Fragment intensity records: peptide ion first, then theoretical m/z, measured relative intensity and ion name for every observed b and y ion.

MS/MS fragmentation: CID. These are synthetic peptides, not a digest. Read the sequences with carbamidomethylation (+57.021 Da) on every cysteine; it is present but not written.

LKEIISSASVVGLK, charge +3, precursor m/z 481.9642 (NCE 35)
242.186 11 b2
299.202 11 b5^2
301.697 11 y6^2
317.218 22 y3
337.216 22 y7^2
342.718 6 b6^2
371.229 22 b3
380.732 22 y8^2
386.234 22 b7^2
416.287 39 y4
421.753 33 b8^2
424.248 56 y9^2
465.269 17 b9^2
515.355 28 y5
564.337 11 b11^2
592.848 100 b12^2
597.397 44 b5
601.853 22 y12^2
602.387 100 y6
649.390 50 b13^2
665.901 17 y13^2
673.424 61 y7
684.429 28 b6
760.456 28 y8
771.461 11 b7
847.488 11 y9

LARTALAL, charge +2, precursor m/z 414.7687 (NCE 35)
132.102 23 y1
185.128 7 b2
203.139 32 y2
313.703 3 b6^2
316.223 5 y3
341.230 6 b3
349.221 55 b7^2
358.227 2 y7^2
387.260 2 y4
488.308 2 y5
513.314 9 b5
626.398 62 b6
644.409 8 y6
697.436 100 b7
715.446 2 y7

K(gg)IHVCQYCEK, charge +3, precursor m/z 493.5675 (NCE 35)
147.113 2 y1
218.597 1 y3^2
247.148 3 b3^2
276.155 4 y2
296.682 6 b4^2
300.128 5 y4^2
356.229 18 b2
364.158 4 y5^2
376.697 26 b5^2
436.186 39 y3
440.727 16 b6^2
444.173 52 y6^2
493.288 3 b3
522.258 9 b7^2
562.237 100 y8^2
592.357 12 b4
599.249 49 y4
602.273 8 b8^2
618.779 48 y9^2
666.795 9 b9^2
727.308 41 y5
752.387 3 b5
880.446 2 b6
887.339 19 y6
986.407 5 y7
1043.509 1 b7
1123.466 1 y8

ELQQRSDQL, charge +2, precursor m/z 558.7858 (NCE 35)
243.134 10 b2
260.160 8 y2
371.193 6 b3
373.693 2 y6^2
375.187 27 y3
429.209 43 b7^2
437.723 44 y7^2
462.219 49 y4
493.239 100 b8^2
494.265 40 y8^2
499.251 7 b4
618.321 39 y5
655.352 27 b5
742.384 24 b6
746.379 38 y6
857.411 18 b7
874.438 17 y7
985.470 4 b8

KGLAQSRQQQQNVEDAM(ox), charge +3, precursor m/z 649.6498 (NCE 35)
237.090 4 y2
352.117 5 y3
481.160 7 y4
499.281 4 b9^2
563.310 7 b10^2
580.228 3 y5
627.339 10 b11^2
684.361 5 b12^2
694.271 1 y6
725.323 3 y12^2
733.895 38 b13^2
789.352 1 y13^2
798.416 64 b14^2
855.930 55 b15^2
891.448 100 b16^2